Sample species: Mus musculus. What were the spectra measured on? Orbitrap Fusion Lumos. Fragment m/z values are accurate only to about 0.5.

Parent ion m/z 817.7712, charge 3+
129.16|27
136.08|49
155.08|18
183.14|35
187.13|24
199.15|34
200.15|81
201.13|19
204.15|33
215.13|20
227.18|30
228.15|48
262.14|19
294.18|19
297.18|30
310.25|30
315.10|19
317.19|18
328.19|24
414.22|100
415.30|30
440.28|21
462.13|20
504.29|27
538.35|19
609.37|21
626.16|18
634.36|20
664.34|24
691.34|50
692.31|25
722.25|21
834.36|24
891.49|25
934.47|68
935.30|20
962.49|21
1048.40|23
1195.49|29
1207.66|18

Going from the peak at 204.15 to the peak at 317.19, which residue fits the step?
Peak-to-peak difference 113.04; matches leucine or isoleucine (L/I), residue mass 113.08.

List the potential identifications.
* NISM[Oxidation]KPPISFLSSAASLGGYPLGK	0.99

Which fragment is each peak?
129.16 y1-H2O
136.08 Imm-Y
187.13 y2-NH3
200.15 a2
204.15 y2
228.15 b2
297.18 b3-H2O
315.10 b3
317.19 y3
414.22 y4
415.30 y4 M+1
462.13 b4
634.36 y6
664.34 y20+++
691.34 y7
692.31 y7 M+1
834.36 y17++
891.49 y9
962.49 y10
1207.66 y13

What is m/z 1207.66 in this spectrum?
Assignment for m/z 1207.66: y13, i.e. the last 13 residues (SSAASLGGYPLGK), charge 1+.